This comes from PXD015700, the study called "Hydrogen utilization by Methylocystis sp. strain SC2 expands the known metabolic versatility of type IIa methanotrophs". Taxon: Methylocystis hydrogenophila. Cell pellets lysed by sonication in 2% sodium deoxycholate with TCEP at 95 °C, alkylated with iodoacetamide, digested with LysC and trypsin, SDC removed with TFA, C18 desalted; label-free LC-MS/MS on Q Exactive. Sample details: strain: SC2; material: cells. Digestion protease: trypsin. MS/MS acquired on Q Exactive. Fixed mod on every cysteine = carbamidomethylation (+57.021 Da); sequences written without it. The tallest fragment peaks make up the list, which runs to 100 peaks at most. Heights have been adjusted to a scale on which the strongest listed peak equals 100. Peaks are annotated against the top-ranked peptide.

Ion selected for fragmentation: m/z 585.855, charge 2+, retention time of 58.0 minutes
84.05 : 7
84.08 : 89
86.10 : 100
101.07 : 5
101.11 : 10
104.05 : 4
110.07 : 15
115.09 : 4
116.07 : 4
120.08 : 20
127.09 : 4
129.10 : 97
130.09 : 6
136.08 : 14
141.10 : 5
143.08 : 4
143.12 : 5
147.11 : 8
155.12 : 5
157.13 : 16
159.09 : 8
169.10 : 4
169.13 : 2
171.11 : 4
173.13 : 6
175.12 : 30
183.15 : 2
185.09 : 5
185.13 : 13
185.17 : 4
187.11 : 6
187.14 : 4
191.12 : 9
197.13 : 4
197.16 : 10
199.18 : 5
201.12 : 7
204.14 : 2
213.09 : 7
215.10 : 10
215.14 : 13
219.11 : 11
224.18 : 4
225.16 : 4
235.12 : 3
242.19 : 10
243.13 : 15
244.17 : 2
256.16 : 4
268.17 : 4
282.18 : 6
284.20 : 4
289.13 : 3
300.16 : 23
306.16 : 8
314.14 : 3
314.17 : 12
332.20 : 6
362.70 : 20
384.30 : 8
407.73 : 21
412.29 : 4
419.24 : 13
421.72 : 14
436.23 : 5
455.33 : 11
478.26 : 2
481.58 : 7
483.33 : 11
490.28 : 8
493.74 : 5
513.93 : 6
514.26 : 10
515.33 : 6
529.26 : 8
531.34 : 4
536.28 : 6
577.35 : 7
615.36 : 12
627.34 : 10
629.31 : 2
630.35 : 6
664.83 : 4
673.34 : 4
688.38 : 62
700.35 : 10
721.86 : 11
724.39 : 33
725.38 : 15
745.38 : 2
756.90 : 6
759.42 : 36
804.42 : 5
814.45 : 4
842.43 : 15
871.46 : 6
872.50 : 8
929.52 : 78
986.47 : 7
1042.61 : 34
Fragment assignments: 175.12 y1, 306.16 y2, 688.38 y6, 759.42 y7, 872.50 y8, 929.52 y9, 1042.61 y10, 242.19 b2, 412.29 b4, 483.33 b5, 289.13 y2-NH3, 224.18 b2-H2O, 225.16 b2-NH3, 282.18 b3-NH3, 101.11 a1, 384.30 a4, 455.33 a5, 577.35 parent-NH3^2+, 284.20 LGL internal, 84.08 imm K-NH3, 86.10 imm L/I, 104.05 imm M
Candidate: KLGLAPAITMR
Confidence: 0.99
Could also be: none found
PTMs: none
Formula: C52H95N15O13S
Precursor neutral mass: 1169.695 Da
Residues the ladder does not order: P6-T9